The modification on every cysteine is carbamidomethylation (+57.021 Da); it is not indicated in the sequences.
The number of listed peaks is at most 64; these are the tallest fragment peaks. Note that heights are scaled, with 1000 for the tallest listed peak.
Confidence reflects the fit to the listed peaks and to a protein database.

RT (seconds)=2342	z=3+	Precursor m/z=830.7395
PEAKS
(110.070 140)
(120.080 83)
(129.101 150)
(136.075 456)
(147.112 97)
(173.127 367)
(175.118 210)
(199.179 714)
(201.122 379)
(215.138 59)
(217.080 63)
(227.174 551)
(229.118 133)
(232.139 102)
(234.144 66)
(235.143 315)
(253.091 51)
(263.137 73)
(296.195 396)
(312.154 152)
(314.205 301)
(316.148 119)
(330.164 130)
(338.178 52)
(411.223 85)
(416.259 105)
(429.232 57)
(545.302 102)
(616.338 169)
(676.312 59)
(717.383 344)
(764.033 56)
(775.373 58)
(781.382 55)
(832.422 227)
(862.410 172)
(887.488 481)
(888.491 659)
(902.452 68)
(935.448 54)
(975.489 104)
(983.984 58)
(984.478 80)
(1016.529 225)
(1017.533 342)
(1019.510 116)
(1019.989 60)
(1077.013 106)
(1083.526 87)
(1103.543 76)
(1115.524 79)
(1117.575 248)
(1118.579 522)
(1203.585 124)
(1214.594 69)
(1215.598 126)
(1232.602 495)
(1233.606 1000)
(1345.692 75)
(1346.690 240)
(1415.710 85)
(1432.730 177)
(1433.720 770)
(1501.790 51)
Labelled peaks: immonium H 110.070; immonium F 120.080; immonium Y 136.075; a2 173.127; y1 175.118; b2 201.122; y2 232.139; b3 338.178; y21+++ 764.033; y15++ 781.382; y17++ 902.452; y18++ 983.984; b18-H2O++ 984.478; y19++ 1019.510; y20++ 1077.013; y12 1215.598
Proposed sequence: SLHDAYLEAFQSPAADRLTGDGR [90%]
Modifications: none
Molecular formula: C107H164N32O37
Precursor error: +1.3 ppm
Explained intensity: 19%
Bond coverage: 9 of 22
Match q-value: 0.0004
Precursor neutral mass: 2489.197 Da
Order taken from the database: S1-L2, L7-E8, A9-Q11, S12-D21

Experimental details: Conditions of this sample: organism: human gut metagenome; material: feces (ex vivo cultured gut microbiota). Digestion was done with trypsin. Measured on Orbitrap Exploris 480 (HCD).